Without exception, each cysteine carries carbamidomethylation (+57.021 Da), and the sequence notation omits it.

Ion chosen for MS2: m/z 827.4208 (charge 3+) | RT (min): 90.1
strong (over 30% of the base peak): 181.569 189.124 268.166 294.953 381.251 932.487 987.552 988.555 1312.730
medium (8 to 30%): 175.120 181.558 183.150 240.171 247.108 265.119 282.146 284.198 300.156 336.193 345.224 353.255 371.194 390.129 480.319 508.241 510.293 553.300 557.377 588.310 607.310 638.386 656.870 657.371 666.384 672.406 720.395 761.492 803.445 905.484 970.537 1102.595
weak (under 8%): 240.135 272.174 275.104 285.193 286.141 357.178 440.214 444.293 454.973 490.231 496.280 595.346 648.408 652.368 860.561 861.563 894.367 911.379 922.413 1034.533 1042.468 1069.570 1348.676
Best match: EYDFENLSK[Acetyl]PLK[Acetyl]EMDLVK[Acetyl]R
Match probability: 90%
Modifications: acetylation on K9, acetylation on K12 and acetylation on K18 | Elemental formula: C111H174N26O36S | Calculated mass: 2479.2305 Da | Precursor mass error: +4.1 ppm | Protein's organism: Saccharomyces cerevisiae | Residues whose order the peaks leave open: E1-L7, S8-K9, P10-L11
Identified fragments: y1 = 175.120, a2 = 265.119, b2-H2O = 275.104, y2 = 345.224, ENL internal = 357.178, K[Acetyl]PL internal = 381.251, b3-H2O = 390.129, y3 = 444.293, PLK[Acetyl]E internal = 510.293, y4 = 557.377, y10++ = 656.870, y10++ M+1 = 657.371, y5 = 672.406, y6 = 803.445, b7 = 911.379, y7 = 932.487, y8 = 1102.595, y10 = 1312.730

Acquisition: Organism: Saccharomyces cerevisiae. Experimental condition: material: cells; medium: medium lacking leucine and uracil. Digestion: trypsin. Tandem mass spectra were obtained on Orbitrap Eclipse by means of HCD fragmentation.